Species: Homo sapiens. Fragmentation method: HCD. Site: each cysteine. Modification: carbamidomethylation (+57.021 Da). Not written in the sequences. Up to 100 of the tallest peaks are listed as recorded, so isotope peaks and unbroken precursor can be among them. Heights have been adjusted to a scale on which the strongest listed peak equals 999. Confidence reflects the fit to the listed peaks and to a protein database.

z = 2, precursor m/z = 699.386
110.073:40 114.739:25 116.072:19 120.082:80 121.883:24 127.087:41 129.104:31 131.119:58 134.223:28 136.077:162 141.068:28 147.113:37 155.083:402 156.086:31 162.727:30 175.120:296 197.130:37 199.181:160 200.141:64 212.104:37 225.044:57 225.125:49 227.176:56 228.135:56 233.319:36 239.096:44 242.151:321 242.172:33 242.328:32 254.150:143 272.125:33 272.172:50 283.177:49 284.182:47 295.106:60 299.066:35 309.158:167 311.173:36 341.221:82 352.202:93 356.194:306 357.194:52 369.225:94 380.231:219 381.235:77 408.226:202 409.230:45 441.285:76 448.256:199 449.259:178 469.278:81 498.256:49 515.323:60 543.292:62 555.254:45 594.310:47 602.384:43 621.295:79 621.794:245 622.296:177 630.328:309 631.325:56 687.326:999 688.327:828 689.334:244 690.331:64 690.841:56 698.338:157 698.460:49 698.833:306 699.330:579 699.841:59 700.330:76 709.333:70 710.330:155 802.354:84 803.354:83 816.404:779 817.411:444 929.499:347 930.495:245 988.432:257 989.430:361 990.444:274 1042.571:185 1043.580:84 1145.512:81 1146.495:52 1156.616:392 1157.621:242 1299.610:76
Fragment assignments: y1+ +R (175.120), y2+ +P (272.172), y3+ +P (369.225), y5+ +SS (543.292), y6+ +S (630.328), y7+ +W (816.404), y9+ +LI (1042.571), y10+ +N (1156.616), b2+ +LQ (242.151), b3+ +N (356.194), b4+ +L (469.278), y3-NH3+ (352.202), b2-NH3+ (225.125), a4+ (441.285), internal-SSP (272.125), internal-NLI (341.221), b3+ isotope (357.194), y6+ isotope (631.325), y7+ isotope (817.411), y9+ isotope (1043.580), y10+ isotope (1157.621)
Rank 1: LQNLIWSSSPPR
Reliability: 99%
Modifications: none | Elemental formula: C63H100N18O18 | Monoisotopic mass: 1396.7463 Da | Matched intensity: 30% | Protein match: Sushi domain-containing protein 4 (SUSD4, Q5VX71) | Protein positions: 225-236 | Species: Homo sapiens | Observed mass: 1396.757 Da | Order not shown by the fragments: L1-Q2